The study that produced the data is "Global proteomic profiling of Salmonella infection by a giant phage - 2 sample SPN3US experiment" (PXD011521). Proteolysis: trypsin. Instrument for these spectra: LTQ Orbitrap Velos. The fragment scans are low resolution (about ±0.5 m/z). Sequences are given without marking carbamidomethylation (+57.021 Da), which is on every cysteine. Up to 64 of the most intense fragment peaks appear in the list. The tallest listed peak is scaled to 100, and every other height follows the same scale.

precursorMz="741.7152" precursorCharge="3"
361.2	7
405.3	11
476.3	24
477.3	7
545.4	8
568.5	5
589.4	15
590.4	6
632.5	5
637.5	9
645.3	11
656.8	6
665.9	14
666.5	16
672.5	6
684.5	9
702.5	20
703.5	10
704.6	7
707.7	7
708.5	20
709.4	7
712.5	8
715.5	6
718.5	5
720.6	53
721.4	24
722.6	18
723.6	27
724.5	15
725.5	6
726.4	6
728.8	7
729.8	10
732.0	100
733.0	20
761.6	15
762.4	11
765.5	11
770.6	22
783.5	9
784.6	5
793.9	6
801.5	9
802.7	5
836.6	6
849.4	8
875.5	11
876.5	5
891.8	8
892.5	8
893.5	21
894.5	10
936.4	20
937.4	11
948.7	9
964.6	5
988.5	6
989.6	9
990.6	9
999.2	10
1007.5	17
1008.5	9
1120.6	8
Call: IITIGSVVGTM(+15.99)GNAGQANYAAAK [near certain]
Error: -5.7 ppm
Matched intensity: 30%
Bonds covered: 10 of 22
Observed mass: 2222.124 Da
Peaks accounted for:
  637.5 y6
  708.5 y7
  836.6 y8
  893.5 y9
  964.6 y10
  568.5 y12^2
  720.6 y15^2
  770.6 y16^2
  948.7 y20^2
  999.2 y21^2
  684.5 b7
  783.5 b8
  665.9 b14^2
  793.9 b17^2
  875.5 y9-18
  765.5 b8-18
  656.8 b14-18^2
  709.4 y7 M+1
  784.6 b8 M+1
  894.5 y9 M+1